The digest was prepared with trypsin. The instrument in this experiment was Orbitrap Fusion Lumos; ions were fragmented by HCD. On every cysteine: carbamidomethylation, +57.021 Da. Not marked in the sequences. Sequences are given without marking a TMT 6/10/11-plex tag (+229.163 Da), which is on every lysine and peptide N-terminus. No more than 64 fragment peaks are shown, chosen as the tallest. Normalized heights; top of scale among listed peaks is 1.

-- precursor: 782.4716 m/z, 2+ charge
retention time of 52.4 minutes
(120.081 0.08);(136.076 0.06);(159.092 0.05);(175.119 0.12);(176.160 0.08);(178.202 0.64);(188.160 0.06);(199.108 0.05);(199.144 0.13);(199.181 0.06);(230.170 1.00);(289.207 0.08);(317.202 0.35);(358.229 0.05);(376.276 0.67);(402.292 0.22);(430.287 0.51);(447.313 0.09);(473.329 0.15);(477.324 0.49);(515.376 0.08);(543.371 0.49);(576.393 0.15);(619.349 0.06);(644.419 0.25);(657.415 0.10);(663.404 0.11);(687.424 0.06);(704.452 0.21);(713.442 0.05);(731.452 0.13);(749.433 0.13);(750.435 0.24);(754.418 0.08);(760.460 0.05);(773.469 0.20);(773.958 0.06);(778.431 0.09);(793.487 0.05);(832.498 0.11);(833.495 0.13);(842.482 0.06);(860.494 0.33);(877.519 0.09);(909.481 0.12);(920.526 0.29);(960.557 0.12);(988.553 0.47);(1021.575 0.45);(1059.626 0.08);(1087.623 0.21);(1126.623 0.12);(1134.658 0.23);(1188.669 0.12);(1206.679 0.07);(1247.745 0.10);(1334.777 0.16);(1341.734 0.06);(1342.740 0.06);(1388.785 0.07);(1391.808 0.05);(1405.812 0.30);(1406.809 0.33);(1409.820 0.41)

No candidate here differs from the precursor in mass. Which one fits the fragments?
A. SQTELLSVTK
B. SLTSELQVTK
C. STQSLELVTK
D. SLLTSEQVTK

The answer is D. The b and y ion matches total 8 for A, 12 for B, 8 for C and 18 for D.

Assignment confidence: 99%
Labelled peaks: cleaved tag = 230.170, y1 = 376.276, b2 = 430.287, b3 = 543.371, y2 = 477.324, b7 = 988.553, y7 = 1021.575, b1 = 317.202, b6 = 860.494, y6 = 920.526, b4 = 644.419, y8 = 1134.658, a2 = 402.292, y4 = 704.452, b8 = 1087.623, prec-18(2+) = 773.469, y3 = 576.393, b5 = 731.452, y5 = 833.495, a7 = 960.557, b9 = 1188.669, a6 = 832.498, y9 = 1247.745, a3 = 515.376, a8 = 1059.626, a1 = 289.207, prec-17(2+) = 773.958, y4-17 = 687.424, b6-18 = 842.482, b5-18 = 713.442